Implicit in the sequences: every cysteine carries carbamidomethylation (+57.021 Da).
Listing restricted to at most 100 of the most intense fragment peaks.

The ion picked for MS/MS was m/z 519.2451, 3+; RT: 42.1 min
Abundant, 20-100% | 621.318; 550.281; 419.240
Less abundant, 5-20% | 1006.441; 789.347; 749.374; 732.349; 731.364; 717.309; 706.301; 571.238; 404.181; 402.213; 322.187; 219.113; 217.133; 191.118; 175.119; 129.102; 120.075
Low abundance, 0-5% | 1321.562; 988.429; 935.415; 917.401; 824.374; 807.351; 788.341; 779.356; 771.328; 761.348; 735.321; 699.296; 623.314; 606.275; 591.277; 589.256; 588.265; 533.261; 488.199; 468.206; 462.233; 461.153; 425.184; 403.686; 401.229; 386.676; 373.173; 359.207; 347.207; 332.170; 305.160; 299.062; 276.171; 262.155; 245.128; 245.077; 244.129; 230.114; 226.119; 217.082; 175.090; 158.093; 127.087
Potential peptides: {"AFKDEDTQAMPFR": 0.99}
Elemental formula: C68H102N18O22S
Error: -0.1 ppm
Share of listed intensity explained: 80%
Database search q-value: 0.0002
Species: Gallus gallus
Peak assignments:
- y1-NH3+, 158.093
- y1+, 175.119
- a2+, 191.118
- internal DT, 217.082
- internal PF-CO, 217.133
- b2+, 219.113
- internal TQ, 230.114
- internal KD, 244.129
- internal DE, 245.077
- internal PF, 245.128
- internal FK, 276.171
- y2-NH3+, 305.160
- y2+, 322.187
- b3+, 347.207
- internal KDE, 373.173
- y3-H2O+, 401.229
- y3-NH3+, 402.213
- b7++, 404.181
- y3+, 419.240
- internal DEDT, 461.153
- b4+, 462.233
- b8++, 468.206
- internal KDED, 488.199
- y4+, 550.281
- b5+, 591.277
- y5+, 621.318
- b6+, 706.301
- y6-NH3+, 732.349
- y6+, 749.374
- a7+, 779.356
- b7-H2O+, 789.347
- b7+, 807.351
- b8-H2O+, 917.401
- b8+, 935.415
- b9-H2O+, 988.429
- b9+, 1006.441

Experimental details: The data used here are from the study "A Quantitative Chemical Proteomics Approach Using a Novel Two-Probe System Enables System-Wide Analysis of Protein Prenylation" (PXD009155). Species listed for the study: Homo sapiens and Mus musculus. The digestion used trypsin. The peptides were measured on Q Exactive.